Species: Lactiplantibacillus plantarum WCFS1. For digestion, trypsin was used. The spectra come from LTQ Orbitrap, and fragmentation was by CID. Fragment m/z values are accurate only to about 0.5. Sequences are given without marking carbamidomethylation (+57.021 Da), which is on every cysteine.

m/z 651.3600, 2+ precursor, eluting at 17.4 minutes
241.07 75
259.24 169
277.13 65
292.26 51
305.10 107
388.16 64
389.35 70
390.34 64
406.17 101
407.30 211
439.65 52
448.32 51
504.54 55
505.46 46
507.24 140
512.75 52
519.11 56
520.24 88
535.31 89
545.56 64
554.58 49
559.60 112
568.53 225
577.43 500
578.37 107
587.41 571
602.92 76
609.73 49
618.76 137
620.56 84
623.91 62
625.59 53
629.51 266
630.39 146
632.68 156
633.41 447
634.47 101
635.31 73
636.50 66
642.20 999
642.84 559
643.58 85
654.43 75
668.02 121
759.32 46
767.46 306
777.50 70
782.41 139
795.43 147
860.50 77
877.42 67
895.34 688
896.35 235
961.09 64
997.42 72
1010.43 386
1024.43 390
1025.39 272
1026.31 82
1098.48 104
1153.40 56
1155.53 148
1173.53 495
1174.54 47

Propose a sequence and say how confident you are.
KYDKLFTTTGK
Chance of being right: 99%

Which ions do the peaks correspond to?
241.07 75 n/a
259.24 169 n/a
277.13 65 n/a
292.26 51 b2
305.10 107 y3
388.16 64 y4-H2O
389.35 70 n/a
390.34 64 n/a
406.17 101 y4
407.30 211 b3
439.65 52 n/a
448.32 51 y8²⁺
504.54 55 n/a
505.46 46 n/a
507.24 140 y5
512.75 52 n/a
519.11 56 n/a
520.24 88 n/a
535.31 89 b4
545.56 64 n/a
554.58 49 n/a
559.60 112 n/a
568.53 225 n/a
577.43 500 n/a
578.37 107 n/a
587.41 571 y10²⁺
602.92 76 n/a
609.73 49 n/a
618.76 137 n/a
620.56 84 n/a
623.91 62 n/a
625.59 53 n/a
629.51 266 n/a
630.39 146 n/a
632.68 156 n/a
633.41 447 n/a
634.47 101 n/a
635.31 73 n/a
636.50 66 n/a
642.20 999 precursor-H2O²⁺
642.84 559 n/a
643.58 85 n/a
654.43 75 y6
668.02 121 n/a
759.32 46 n/a
767.46 306 y7
777.50 70 b6-H2O
782.41 139 n/a
795.43 147 b6
860.50 77 n/a
877.42 67 y8-H2O
895.34 688 y8
896.35 235 n/a
961.09 64 n/a
997.42 72 b8
1010.43 386 y9
1024.43 390 n/a
1025.39 272 n/a
1026.31 82 n/a
1098.48 104 b9
1153.40 56 n/a
1155.53 148 b10
1173.53 495 y10
1174.54 47 y10+i